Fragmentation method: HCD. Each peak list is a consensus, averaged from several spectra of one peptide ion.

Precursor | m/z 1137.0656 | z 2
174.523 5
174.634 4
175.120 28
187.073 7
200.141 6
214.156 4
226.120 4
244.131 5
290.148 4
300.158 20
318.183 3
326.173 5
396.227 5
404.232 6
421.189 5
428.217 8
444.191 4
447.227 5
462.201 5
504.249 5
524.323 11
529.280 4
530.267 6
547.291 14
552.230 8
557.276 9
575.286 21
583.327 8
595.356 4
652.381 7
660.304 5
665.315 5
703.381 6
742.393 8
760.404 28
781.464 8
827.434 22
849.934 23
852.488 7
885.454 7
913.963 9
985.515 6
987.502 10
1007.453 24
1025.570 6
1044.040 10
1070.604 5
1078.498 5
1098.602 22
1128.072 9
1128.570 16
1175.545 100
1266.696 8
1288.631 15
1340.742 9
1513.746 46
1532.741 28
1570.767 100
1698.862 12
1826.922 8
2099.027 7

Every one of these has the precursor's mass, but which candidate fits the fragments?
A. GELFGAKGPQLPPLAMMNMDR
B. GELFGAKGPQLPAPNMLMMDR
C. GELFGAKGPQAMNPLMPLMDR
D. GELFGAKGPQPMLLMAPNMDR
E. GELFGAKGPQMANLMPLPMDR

Selected: B, GELFGAKGPQLPAPNMLMMDR.

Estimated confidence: very high, 99%
Peak identities: 175.120: y1; 187.073: b2; 200.141: internal-AK; 226.120: internal-PQ; 290.148: y2; 300.158: b3; 318.183: internal-LFG; 396.227: internal-GPQL; 404.232: internal-FGAK; 421.189: y3; 447.227: b4; 504.249: b5; 547.291: a6; 552.230: y4; 557.276: b6-18; 575.286: b6; 665.315: y5; 703.381: b7; 742.393: b8-18; 760.404: b8; 849.934: y15^2; 885.454: y16^2; 913.963: y17^2; 985.515: b10; 987.502: y18^2; 1007.453: y8; 1044.040: y19^2; 1070.604: a11; 1078.498: y9; 1098.602: b11; 1128.072: precursor-18^2; 1128.570: precursor-17^2; 1175.545: y10; 1266.696: b13; 1288.631: y11; 1513.746: y13; 1570.767: y14; 1698.862: y15; 1826.922: y17; 2099.027: b20